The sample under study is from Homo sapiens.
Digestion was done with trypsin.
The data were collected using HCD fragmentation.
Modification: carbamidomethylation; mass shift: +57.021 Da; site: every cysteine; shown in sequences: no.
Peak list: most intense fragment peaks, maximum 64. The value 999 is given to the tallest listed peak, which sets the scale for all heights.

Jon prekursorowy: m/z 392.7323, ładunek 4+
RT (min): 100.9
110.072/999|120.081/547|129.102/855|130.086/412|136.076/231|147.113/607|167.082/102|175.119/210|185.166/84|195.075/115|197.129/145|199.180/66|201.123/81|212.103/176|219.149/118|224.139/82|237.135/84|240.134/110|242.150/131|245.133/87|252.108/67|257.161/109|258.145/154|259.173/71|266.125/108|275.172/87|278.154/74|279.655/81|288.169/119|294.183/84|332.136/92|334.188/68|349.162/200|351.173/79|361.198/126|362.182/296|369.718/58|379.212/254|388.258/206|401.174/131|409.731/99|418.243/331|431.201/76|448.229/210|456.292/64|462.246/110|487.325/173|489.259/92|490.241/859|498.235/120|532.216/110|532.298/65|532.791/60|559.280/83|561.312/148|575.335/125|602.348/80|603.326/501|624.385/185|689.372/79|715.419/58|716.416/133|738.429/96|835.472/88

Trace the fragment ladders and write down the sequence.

A neutral mass of 1566.900 Da follows from the precursor at m/z 392.7323 with charge 4+.

For the y series, read from the C-terminus and start from water plus a proton (19.018):
y1 147.113: +128.095 = K
y2 275.172: +128.059 = Q
y3 388.258: +113.086 = L/I
y4 487.325: +99.067 = V
y5 624.385: +137.060 = H
y6 738.429: +114.044 = N
y7 835.472: +97.043 = P
The gap from the last y ion to the whole peptide (MH+) is 732.44, which corresponds to residues not identified by this step

From the N-terminus, the b series, with one proton (1.007) as its origin:
b2 242.150: +241.143 = a gap consistent with L/I + Q
b3 379.212: +137.062 = H

Across the two ladders, b 379.212 to the complement of y 835.472: 354.23 = residues not identified by this step

The steps fix {241.143}H{354.23}PNHVLQK, where a mass stands for residues that they leave open. L stands for leucine or isoleucine, which have the same mass.

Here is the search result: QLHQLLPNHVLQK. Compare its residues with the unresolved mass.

QL weighs 241.143, for the gap of 241.143.
QLL weighs 354.227, for the gap of 354.23.
The peptide's calculated mass is 1566.899 Da.

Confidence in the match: almost certain, 99%
Identified fragments:
- 110.072: H immonium
- 129.102: y1-H2O
- 130.086: y1-NH3
- 147.113: y1
- 212.103: internal PN
- 224.139: b2-H2O
- 237.135: internal HV
- 242.150: b2
- 245.133: b4-H2O++
- 252.108: internal NH
- 257.161: y2-H2O
- 258.145: y2-NH3
- 266.125: internal HQ
- 275.172: y2
- 349.162: internal PNH
- 361.198: b9+++
- 362.182: b3-NH3
- 369.718: y6++
- 379.212: b3
- 388.258: y3
- 409.731: y7-NH3++
- 418.243: y7++
- 448.229: internal PNHV
- 462.246: internal LPNH
- 487.325: y4
- 489.259: b4-H2O
- 490.241: b4-NH3
- 532.298: b9-H2O++
- 532.791: b9-NH3++
- 561.312: internal PNHVL
- 602.348: b5-H2O
- 603.326: b5-NH3
- 624.385: y5
- 689.372: internal PNHVLQ
- 715.419: b6-H2O
- 716.416: b6-NH3
- 738.429: y6
- 835.472: y7